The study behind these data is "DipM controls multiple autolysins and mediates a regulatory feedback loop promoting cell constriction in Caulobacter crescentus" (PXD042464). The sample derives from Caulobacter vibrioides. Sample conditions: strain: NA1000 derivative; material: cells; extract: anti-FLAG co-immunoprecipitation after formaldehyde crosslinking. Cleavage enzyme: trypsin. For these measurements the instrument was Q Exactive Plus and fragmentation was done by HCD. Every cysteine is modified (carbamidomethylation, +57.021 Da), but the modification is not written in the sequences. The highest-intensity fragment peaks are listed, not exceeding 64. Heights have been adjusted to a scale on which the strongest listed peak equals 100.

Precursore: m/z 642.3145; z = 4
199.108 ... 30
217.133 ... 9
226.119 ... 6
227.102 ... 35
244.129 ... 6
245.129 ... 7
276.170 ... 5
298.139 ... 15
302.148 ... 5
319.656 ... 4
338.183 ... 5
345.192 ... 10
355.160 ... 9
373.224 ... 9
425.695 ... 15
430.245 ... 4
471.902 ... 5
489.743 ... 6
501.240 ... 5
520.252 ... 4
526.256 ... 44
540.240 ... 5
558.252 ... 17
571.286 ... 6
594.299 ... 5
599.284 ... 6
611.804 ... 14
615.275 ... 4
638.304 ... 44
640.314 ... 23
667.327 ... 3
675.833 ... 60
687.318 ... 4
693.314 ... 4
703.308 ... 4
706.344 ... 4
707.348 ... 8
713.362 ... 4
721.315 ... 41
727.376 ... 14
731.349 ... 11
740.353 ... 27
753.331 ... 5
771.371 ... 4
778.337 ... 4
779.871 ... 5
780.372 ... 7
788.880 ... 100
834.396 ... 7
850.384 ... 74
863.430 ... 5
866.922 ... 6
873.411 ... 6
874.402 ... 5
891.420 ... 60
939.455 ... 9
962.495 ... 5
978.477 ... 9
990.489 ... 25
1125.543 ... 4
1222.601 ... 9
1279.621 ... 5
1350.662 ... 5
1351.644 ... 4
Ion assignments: {"int(PF-CO)": 217.13, "b2-H2O": 226.12, "b2-NH3": 227.10, "b2": 244.13, "int(PF)": 245.13, "int(FK)": 276.17, "int(PEA)": 298.14, "int(GPF)": 302.15, "y4++": 319.66, "y2": 338.18, "b3-NH3": 355.16, "int(PFK)": 373.22, "y6++": 425.70, "int(GPFK)": 430.25, "y7++": 489.74, "y13+++": 526.26, "b5-H2O": 540.24, "b5": 558.25, "int(PEAGPF)": 599.28, "y9++": 611.80, "y4": 638.30, "y10++": 640.31, "y11++": 675.83, "b6-H2O": 703.31, "b6": 721.32, "y12-H2O++": 731.35, "y12++": 740.35, "y5": 753.33, "y13-H2O++": 779.87, "y13-NH3++": 780.37, "y13++": 788.88, "b7": 834.40, "y6": 850.38, "a8": 863.43, "y15++": 866.92, "b8-H2O": 873.41, "b8-NH3": 874.40, "b8": 891.42, "a9": 962.50, "y7": 978.48, "b9": 990.49, "y8": 1125.54, "y9": 1222.60, "y10": 1279.62, "y11": 1350.66}
Proposed sequence: KDQADYIGVPEAGPFKPDHYRY (confidence 0.99)
Mods: none | Elemental formula: C118H168N30O35 | Precursor error: +0.0 ppm | Explained intensity: 86% | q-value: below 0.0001 | Taxon: Caulobacter vibrioides | Precursor neutral mass: 2565.229 Da | Order not shown by the fragments: K1-D2, Q3-D5, H19-Y20, R21-Y22